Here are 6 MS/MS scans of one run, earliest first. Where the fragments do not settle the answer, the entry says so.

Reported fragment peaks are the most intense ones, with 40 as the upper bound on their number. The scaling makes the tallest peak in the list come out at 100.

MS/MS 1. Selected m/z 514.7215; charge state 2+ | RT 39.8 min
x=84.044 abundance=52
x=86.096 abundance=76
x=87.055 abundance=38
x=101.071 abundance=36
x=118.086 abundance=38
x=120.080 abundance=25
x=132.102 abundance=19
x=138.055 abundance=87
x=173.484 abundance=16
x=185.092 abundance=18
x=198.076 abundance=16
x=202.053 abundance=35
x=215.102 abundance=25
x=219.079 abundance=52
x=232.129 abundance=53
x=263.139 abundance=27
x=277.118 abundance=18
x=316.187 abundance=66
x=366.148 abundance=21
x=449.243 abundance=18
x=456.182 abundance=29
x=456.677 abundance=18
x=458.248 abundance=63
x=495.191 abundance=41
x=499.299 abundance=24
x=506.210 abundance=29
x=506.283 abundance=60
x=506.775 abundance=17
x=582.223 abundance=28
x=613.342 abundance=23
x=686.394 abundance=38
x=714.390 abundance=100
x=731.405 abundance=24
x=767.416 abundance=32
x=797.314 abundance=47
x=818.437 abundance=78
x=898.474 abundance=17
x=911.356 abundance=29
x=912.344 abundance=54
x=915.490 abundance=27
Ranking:
#1 AM[Oxidation]FESSQNV | secure, 99%
Molecular formula: C42H65N11O17S
Share of listed intensity explained: 34%
From protein: Exportin-4 (XPO4, Q9C0E2)
Position in protein: 249-257
Ion assignments:
- y1, 118.086
- y2, 232.129
- b2, 219.079
- b3, 366.148
- b4, 495.191
- b5, 582.223
- b7, 797.314
- b8, 911.356
- y2-NH3, 215.102
- prec-NH3^2+, 506.210
- immonium E-H2O, 84.044
- immonium N, 87.055
- immonium Q, 101.071
- immonium F, 120.080

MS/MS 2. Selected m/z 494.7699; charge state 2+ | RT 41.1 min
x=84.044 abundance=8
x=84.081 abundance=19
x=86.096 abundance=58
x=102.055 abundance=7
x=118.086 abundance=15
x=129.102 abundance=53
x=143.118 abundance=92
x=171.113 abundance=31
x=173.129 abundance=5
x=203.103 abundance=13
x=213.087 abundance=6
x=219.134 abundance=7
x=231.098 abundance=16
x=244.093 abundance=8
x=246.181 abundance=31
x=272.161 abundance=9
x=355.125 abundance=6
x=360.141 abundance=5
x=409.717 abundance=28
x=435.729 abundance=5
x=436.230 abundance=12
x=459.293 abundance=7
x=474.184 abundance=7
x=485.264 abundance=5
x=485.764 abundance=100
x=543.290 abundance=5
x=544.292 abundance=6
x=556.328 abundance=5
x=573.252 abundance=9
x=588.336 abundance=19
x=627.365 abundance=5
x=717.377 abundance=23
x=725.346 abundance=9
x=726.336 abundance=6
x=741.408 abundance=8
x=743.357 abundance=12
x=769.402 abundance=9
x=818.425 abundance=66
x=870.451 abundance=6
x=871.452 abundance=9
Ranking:
#1 GLTEENVKV | secure, 99%
Molecular formula: C42H73N11O16
Share of listed intensity explained: 82%
From protein: Phosphatidylinositol 3,4,5-trisphosphate-dependent Rac exchanger 1 protein (PREX1, Q8TCU6)
Position in protein: 90-98
Ion assignments:
- y1, 118.086
- y2, 246.181
- y4, 459.293
- y5, 588.336
- y6, 717.377
- y7, 818.425
- y7^2+, 409.717
- b2, 171.113
- b3, 272.161
- b7, 743.357
- b8, 871.452
- b8^2+, 436.230
- b7-H2O, 725.346
- b7-NH3, 726.336
- a2, 143.118
- prec-H2O^2+, 485.764
- int. TE-CO, 203.103
- int. TE-H2O, 213.087
- int. TE, 231.098
- int. EN, 244.093
- int. TEE, 360.141
- int. TEEN, 474.184
- immonium E-H2O, 84.044
- immonium K-NH3, 84.081
- immonium L/I, 86.096
- immonium E, 102.055

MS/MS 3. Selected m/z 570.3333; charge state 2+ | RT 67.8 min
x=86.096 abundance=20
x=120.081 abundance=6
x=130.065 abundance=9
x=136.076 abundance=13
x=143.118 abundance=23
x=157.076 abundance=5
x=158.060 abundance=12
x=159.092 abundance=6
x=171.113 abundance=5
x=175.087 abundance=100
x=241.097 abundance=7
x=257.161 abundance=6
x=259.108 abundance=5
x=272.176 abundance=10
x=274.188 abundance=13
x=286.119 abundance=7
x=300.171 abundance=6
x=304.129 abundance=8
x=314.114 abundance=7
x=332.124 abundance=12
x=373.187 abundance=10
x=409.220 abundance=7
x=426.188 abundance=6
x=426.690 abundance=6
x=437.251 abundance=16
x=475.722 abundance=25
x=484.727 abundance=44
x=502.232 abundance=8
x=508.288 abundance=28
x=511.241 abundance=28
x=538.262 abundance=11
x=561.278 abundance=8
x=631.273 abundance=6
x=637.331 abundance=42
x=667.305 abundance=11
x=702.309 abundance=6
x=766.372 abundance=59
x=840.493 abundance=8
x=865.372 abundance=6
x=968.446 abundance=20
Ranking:
#1 WLLQKNPQL | uncertain, 60%
Ion assignments:
- y7, 840.493
- b2, 300.171
- a2, 272.176
- immonium L/I, 86.096
- immonium W, 159.092

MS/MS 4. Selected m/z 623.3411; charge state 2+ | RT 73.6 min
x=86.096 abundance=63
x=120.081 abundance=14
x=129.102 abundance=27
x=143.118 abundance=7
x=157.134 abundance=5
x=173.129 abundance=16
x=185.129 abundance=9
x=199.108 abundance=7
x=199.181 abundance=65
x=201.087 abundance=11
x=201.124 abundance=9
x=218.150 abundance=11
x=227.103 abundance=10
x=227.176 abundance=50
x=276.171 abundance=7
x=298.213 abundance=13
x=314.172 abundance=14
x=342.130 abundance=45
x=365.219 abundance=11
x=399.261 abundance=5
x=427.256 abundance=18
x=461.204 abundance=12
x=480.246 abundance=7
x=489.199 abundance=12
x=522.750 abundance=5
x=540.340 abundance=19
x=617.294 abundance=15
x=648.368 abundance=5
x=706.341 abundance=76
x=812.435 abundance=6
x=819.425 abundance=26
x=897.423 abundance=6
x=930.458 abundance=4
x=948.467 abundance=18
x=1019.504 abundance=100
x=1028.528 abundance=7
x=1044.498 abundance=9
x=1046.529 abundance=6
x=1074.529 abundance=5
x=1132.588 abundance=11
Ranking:
#1 ILAELPEDFKA | secure, 99%
Molecular formula: C58H92N12O18
Share of listed intensity explained: 87%
From protein: Probable ATP-dependent RNA helicase DDX60-like (DDX60L, Q5H9U9)
Position in protein: 1497-1507
Ion assignments:
- y2, 218.150
- y3, 365.219
- y4, 480.246
- y6, 706.341
- y7, 819.425
- y8, 948.467
- y9, 1019.504
- y10, 1132.588
- b2, 227.176
- b3, 298.213
- b4, 427.256
- b5, 540.340
- b9, 1028.528
- y2-NH3, 201.124
- y8-H2O, 930.458
- a2, 199.181
- a4, 399.261
- int. LA-CO, 157.134
- int. LA, 185.129
- int. PE-CO, 199.108
- int. AE, 201.087
- int. PE, 227.103
- int. FK, 276.171
- int. LAE, 314.172
- int. PED, 342.130
- int. PEDF, 489.199
- int. PEDFK, 617.294
- immonium L/I, 86.096
- immonium F, 120.081

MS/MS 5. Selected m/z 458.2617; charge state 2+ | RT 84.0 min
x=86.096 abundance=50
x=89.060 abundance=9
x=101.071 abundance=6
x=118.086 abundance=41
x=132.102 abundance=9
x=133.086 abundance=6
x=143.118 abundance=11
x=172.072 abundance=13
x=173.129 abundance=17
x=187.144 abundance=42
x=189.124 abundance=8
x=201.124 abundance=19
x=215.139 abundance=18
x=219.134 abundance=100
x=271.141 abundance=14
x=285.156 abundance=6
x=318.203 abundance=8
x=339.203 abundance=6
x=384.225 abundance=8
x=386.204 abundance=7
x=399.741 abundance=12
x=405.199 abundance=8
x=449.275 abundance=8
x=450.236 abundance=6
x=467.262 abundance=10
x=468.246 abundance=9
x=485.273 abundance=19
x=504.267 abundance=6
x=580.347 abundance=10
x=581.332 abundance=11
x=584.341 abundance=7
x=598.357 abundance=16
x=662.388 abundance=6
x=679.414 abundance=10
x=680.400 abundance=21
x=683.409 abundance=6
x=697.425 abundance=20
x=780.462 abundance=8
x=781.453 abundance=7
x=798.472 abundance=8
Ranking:
#1 GLLQVSEGL | probable, 95%
Molecular formula: C40H70N10O14
Share of listed intensity explained: 22%
From protein: SCY1-like protein 2 (SCYL2, Q6P3W7)
Position in protein: 157-165
Ion assignments:
- y1, 132.102
- y2, 189.124
- y4, 405.199
- y5, 504.267
- b6, 598.357
- b6-H2O, 580.347
- b6-NH3, 581.332
- a2, 143.118
- immonium L/I, 86.096
- immonium Q, 101.071
Apparently also in the isolation window: TLGNVLVTV [z=2] - y1 118.086, b2 215.139, y2 219.134, y3 318.203, b4 386.204, b5 485.273, b7 697.425, b8 798.472

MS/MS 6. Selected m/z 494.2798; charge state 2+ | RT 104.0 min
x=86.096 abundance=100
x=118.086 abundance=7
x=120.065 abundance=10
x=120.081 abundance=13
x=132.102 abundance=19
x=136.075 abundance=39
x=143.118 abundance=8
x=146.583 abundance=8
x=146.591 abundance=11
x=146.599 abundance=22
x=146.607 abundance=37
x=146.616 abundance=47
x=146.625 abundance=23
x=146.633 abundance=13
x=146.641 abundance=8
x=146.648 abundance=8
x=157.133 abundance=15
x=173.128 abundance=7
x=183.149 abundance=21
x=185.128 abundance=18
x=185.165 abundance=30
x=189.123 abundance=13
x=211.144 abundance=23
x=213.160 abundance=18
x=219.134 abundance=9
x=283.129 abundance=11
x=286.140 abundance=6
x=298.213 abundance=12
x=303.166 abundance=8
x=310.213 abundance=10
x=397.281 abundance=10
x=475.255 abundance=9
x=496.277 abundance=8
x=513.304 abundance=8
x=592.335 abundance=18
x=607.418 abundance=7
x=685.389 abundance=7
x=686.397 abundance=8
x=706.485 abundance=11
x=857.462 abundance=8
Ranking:
#1 VLFDPINGL | secure, 99%
Molecular formula: C47H74N10O13
Share of listed intensity explained: 36%
From protein: NEDD4-binding protein 1 (N4BP1, O75113)
Position in protein: 261-269
Ion assignments:
- y1, 132.102
- y2, 189.123
- y3, 303.166
- y5, 513.304
- b2, 213.160
- b4, 475.255
- b6, 685.389
- y3-NH3, 286.140
- y5-NH3, 496.277
- a2, 185.165
- immonium L/I, 86.096
- immonium F, 120.081
Apparently also in the isolation window: ALLVPLVYT [z=2] - y1 120.065, b2 185.128, y2 283.129, b3 298.213, b4 397.281, y5 592.335, b6 607.418, b7 706.485

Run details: Sample source (organism): Homo sapiens. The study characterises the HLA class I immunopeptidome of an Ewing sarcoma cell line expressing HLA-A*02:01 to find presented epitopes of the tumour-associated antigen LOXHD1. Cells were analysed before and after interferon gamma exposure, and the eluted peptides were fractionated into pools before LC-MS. Recorded for this sample: run type: fraction series; strain: SK-N-MC expressing HLA-A*02:01; material: cells; health: Ewing sarcoma; treatment: interferon gamma; dose: 100 IU/mL; time: 24 h; extract: HLA class I peptides (bb7.2 immunoprecipitation); fraction: 4. The samples were not digested with a protease. Spectra were acquired by HCD fragmentation; the instrument was Orbitrap Fusion.